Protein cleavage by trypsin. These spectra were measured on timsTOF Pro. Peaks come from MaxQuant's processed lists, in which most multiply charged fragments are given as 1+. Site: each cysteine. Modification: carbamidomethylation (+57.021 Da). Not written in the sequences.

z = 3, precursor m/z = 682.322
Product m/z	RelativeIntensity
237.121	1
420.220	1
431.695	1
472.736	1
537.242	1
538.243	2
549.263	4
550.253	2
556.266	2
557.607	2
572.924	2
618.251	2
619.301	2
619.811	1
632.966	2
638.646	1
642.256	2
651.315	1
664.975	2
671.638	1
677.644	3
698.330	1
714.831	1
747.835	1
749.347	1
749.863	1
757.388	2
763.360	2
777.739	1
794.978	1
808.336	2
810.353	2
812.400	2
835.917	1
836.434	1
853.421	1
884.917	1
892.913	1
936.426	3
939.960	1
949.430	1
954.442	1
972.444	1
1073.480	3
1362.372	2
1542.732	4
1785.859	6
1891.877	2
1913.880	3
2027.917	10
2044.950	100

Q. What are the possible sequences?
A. MQDKDQLIHQMQEGTSR
Reliability: near certain
Competing matches: none

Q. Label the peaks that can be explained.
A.
420.220 → y4
537.242 → y9^2+
549.263 → y5
618.251 → b5
619.301 → b10^2+
638.646 → y16^3+
763.360 → y13-NH3^2+
835.917 → y14^2+
884.917 → y15-NH3^2+
936.426 → y8
1073.480 → y9
1542.732 → y13
1785.859 → y15
2044.950 → p